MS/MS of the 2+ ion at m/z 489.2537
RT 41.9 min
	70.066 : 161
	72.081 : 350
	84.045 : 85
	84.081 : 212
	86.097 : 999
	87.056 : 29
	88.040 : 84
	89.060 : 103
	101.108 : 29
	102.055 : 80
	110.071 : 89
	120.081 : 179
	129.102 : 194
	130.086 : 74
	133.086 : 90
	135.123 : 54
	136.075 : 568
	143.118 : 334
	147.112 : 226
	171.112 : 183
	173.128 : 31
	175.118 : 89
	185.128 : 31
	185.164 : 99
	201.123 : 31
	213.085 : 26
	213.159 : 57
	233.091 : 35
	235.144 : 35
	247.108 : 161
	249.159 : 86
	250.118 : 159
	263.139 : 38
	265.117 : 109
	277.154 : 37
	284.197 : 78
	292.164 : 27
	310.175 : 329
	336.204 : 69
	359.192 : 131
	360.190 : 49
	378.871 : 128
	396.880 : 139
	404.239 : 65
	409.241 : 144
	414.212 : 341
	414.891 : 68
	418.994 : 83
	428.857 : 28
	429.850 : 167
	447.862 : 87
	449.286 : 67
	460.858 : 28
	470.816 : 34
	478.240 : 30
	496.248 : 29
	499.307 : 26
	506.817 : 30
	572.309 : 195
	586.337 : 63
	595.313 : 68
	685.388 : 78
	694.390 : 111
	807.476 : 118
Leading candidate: EYLYVYK 0.98
Modified residues: none
Mass error: +2.3 ppm
Explained intensity: 46%
Protein match: Trafficking protein particle complex 8 (Trappc8, A0A286YCX6)
Position in protein: 645-651
Species: Mus musculus
Identified fragments: immonium V 72.081 | immonium E-H2O 84.045 | immonium K-NH3 84.081 | immonium L/I 86.097 | immonium K 101.108 | a1 102.055 | y1-H2O 129.102 | y1-NH3 130.086 | immonium Y 136.075 | y1 147.112 | a2 265.117 | y2-H2O 292.164 | y2 310.175 | y3 409.241 | y4 572.309 | y5 685.388

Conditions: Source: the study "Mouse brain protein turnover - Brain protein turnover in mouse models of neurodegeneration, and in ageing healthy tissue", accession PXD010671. Origin (species): Mus musculus. Sample conditions: medium: heavy lysine (13C6-lysine) diet. Digestion protease: trypsin. The spectra come from Q Exactive, and fragmentation was by HCD.